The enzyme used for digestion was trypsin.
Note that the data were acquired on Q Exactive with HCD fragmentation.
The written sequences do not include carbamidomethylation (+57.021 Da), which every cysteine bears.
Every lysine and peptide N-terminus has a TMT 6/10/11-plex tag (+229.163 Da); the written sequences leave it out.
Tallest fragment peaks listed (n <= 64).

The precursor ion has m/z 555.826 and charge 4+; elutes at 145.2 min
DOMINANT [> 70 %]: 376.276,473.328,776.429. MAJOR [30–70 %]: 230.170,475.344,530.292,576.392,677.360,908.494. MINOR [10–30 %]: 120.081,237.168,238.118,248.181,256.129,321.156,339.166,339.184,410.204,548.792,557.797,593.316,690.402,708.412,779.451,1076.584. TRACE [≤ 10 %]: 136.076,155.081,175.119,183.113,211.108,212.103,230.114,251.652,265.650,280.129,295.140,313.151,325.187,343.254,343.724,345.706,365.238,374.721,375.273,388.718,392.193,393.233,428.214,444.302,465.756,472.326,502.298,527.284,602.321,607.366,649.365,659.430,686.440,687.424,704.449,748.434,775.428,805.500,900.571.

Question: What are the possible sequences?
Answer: YHFVPGTTAVLTQTVK
Probability: 99%

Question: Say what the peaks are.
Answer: 376.276 -> y1 | 475.344 -> y2 | 576.392 -> y3 | 704.449 -> y4 | 805.500 -> y5 | 393.233 -> b1 | 530.292 -> b2 | 265.650 -> b2++ | 677.360 -> b3 | 339.184 -> b3++ | 776.429 -> b4 | 388.718 -> b4++ | 465.756 -> b6++ | 602.321 -> b9++ | 686.440 -> y4-H2O | 687.424 -> y4-NH3 | 343.724 -> y4-H2O++ | 900.571 -> y6-H2O | 557.797 -> b8-H2O++ | 593.316 -> b9-H2O++ | 365.238 -> a1 | 502.298 -> a2 | 649.365 -> a3 | 748.434 -> a4 | 155.081 -> int(PG) | 212.103 -> int(TQ-H2O) | 230.114 -> int(TQ) | 238.118 -> int(PGT-H2O) | 256.129 -> int(PGT) | 428.214 -> int(PGTTA) | 527.284 -> int(PGTTAV) | 120.081 -> imm. F | 136.076 -> imm. Y | 230.170 -> whole tag

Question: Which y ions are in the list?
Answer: y1, y2, y3, y4 and y5.

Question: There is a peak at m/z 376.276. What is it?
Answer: At m/z 376.276: y1, corresponding to the last residue (K), charge 1+.

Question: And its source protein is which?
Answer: Proteasome subunit beta type-10 (PSMB10, P40306), residues 241 to 256.